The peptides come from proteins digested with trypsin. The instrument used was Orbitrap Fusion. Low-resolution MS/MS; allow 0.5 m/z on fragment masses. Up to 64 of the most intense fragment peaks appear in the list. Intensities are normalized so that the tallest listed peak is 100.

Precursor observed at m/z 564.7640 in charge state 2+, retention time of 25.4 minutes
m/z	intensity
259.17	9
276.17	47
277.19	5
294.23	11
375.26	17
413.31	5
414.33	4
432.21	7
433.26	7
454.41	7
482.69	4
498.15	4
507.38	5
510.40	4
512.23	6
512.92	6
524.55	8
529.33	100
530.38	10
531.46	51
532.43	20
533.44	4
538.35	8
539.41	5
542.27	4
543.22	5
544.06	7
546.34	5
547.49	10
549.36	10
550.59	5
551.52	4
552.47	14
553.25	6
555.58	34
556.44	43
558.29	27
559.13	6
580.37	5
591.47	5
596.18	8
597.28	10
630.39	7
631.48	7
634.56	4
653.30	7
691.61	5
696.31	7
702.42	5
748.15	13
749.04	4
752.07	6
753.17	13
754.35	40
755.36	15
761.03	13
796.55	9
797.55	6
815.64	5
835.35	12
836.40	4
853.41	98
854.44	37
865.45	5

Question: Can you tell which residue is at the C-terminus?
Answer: Lysine, i.e. K.

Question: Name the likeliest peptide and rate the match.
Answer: FQVTDEDFK, 99%

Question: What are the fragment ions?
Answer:
259.17 → b2-NH3+
276.17 → b2+
294.23 → y2+
375.26 → b3+
538.35 → y4+
555.58 → p-H2O++
653.30 → y5+
702.42 → b6-H2O+
754.35 → y6+
755.36 → y6+ 13C
835.35 → b7+
853.41 → y7+
854.44 → y7+ 13C

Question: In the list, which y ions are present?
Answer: y2, y4, y5, y6 and y7.

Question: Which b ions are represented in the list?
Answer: b2, b3 and b7.

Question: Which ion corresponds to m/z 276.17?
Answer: The peak at m/z 276.17 is b2+: the first 2 residues (FQ), charge 1+.